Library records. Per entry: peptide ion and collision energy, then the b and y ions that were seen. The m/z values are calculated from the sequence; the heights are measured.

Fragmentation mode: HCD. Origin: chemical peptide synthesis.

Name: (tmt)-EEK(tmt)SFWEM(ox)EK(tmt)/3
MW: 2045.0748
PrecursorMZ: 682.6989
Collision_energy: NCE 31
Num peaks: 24
326.6805 4 y3²⁺
359.2128 14 b1
376.2757 34 y1
423.2603 15 b3²⁺
466.7763 21 b4²⁺
488.2554 12 b2
505.3183 22 y2
540.3105 79 b5²⁺
633.3502 70 b6²⁺
652.3537 35 y3
697.8715 100 b7²⁺
771.3892 11 b8²⁺
779.9207 12 y8²⁺
781.3963 19 y4
835.9105 15 b9²⁺
844.4419 12 y9²⁺
932.5453 4 b4
967.4756 20 y5
1079.6138 8 b5
1114.5441 4 y6
1201.5760 4 y7
1265.6930 4 b6
1394.7356 5 b7
1670.8136 4 b9

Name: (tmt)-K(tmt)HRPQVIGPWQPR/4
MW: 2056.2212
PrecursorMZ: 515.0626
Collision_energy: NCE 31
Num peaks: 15
175.1190 60 y1
272.1717 20 y2
342.1848 20 y5²⁺
400.2303 20 y3
402.2608 40 b6³⁺
439.9555 40 b7³⁺
458.9626 60 b8³⁺
553.3534 40 b5²⁺
586.3096 40 y4
602.8876 40 b6²⁺
683.3624 20 y5
687.9404 60 b8²⁺
740.3839 100 y6
829.5064 20 b10²⁺
853.4679 20 y7

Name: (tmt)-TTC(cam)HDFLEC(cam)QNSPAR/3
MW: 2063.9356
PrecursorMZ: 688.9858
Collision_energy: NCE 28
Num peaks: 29
175.1190 5 y1
343.2088 10 y3
365.1812 11 b4²⁺
416.6902 3 y7²⁺
422.6947 100 b5²⁺
430.2408 8 y4
432.2656 1 b2
481.2114 1 y8²⁺
496.2289 61 b6²⁺
537.7535 2 y9²⁺
544.2838 11 y5
552.7709 27 b7²⁺
592.2962 5 b3
617.2922 29 b8²⁺
672.3423 10 y6
697.3076 6 b9²⁺
729.3551 4 b4
737.3306 1 y12²⁺
761.3368 6 b10²⁺
832.3730 24 y7
844.3821 6 b5
861.8743 4 b12²⁺
945.9193 2 b14²⁺
961.4156 32 y8
991.4505 2 b6
1074.4996 16 y9
1221.5681 11 y10
1233.5771 3 b8
1336.5950 6 y11

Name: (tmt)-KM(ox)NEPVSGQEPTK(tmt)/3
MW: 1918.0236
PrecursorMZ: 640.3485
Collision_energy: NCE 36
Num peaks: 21
287.6917 15 y3²⁺
310.1754 7 b3²⁺
374.6967 8 b4²⁺
376.2757 21 y1
423.2231 4 b5²⁺
472.7573 2 b6²⁺
477.3234 13 y2
505.3006 21 b2
516.2733 3 b7²⁺
544.7840 1 b8²⁺
574.3762 100 y3
586.3297 4 y9²⁺
619.3435 11 b3
703.4188 15 y4
748.3861 33 b4
831.4774 4 y5
888.4988 11 y6
944.5073 9 b6
975.5308 18 y7
1031.5393 2 b7
1171.6520 7 y9

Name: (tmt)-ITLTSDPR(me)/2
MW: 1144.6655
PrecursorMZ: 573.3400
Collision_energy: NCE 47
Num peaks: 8
189.1346 47 y1
286.1874 100 y2
343.2543 14 b1
444.3019 13 b2
557.3860 4 b3
658.4337 2 b4
745.4657 1 b5
860.4927 3 b6